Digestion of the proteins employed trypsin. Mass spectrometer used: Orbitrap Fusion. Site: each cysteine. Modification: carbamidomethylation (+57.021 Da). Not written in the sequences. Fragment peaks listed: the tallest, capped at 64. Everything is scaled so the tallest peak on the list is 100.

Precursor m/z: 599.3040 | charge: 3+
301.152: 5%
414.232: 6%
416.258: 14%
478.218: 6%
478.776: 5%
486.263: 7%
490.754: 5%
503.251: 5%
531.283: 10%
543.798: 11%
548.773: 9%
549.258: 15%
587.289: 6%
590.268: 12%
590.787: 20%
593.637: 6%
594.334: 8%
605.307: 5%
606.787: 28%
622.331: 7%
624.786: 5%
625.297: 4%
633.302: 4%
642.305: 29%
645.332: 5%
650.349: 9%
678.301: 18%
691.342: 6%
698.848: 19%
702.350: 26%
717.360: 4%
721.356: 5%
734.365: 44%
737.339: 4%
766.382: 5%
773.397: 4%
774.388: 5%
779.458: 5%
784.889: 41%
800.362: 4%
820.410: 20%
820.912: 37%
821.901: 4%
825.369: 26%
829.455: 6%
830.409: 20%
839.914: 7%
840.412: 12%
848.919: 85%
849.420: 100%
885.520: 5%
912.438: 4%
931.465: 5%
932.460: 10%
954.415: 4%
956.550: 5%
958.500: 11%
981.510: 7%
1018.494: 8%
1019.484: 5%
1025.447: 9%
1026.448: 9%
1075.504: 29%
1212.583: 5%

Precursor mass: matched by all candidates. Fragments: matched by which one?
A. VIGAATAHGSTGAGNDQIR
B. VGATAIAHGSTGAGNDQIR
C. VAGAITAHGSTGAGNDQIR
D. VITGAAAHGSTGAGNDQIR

B, peptide VGATAIAHGSTGAGNDQIR. Matched b and y fragment ions: 13 for A, 17 for B, 14 for C and 13 for D.

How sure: 99%
Explained peaks: 416.26 is y3 +QIR; 531.28 is y4 +D; 645.33 is y5 +N; 702.35 is y6 +G; 773.40 is y7 +A; 830.41 is y8 +G; 931.47 is y9 +T; 1018.49 is y10 +S; 1075.50 is y11 +G; 1212.58 is y12 +H; 606.79 is y12++; 642.31 is y13++ +A; 698.85 is y14++ +I; 734.37 is y15++ +A; 784.89 is y16++ +T; 820.41 is y17++ +A; 848.92 is y18++ +G; 633.30 is y13-H2O++; 839.91 is y18-H2O++; 840.41 is y18-NH3++; 503.25 is b12-H2O++; 593.64 is p-NH3+++; 301.15 is int(GATA); 820.91 is y17++ isotope; 849.42 is y18++ isotope
Probably co-isolated: TAAEFEAESSR [z=2] - 549.26 is y5; 678.30 is y6; 825.37 is y7; 954.42 is y8; 1025.45 is y9